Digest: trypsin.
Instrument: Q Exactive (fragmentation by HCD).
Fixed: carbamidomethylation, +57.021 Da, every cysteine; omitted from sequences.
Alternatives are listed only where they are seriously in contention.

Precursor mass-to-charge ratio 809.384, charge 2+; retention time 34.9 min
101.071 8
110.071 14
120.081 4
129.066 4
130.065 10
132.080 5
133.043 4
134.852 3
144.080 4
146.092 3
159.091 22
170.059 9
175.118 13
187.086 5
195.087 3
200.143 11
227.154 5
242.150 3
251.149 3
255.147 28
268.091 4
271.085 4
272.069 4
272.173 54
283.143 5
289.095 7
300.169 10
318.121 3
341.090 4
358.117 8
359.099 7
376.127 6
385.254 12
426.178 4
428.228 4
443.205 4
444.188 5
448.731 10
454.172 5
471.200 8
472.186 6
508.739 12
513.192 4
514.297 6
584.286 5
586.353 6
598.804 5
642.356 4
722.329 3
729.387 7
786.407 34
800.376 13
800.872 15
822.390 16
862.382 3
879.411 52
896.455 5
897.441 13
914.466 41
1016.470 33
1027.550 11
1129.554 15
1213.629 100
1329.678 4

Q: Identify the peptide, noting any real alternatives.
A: QCSILHGPTFAACR
Reliability: secure

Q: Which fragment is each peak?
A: a1 101.07; H immonium 110.07; F immonium 120.08; C(cam) immonium 133.04; y1 175.12; b2-H2O 271.09; b2-NH3 272.07; b2 289.10; y2-NH3 318.12; b3-H2O 358.12; b3-NH3 359.10; b3 376.13; b4-H2O 471.20; b4-NH3 472.19; y9++ 508.74; b5-H2O 584.29; b13++ 722.33; p-H2O++ 800.38; p-NH3++ 800.87; y7 822.39; y8-NH3 862.38; y8 879.41; y9 1016.47; y10 1129.55; y12 1329.68

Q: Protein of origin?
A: Mucin-5B (MUC5B, Q9HC84, Homo sapiens), residues 1084 to 1097.

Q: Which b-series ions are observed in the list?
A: b2, b3 and b13.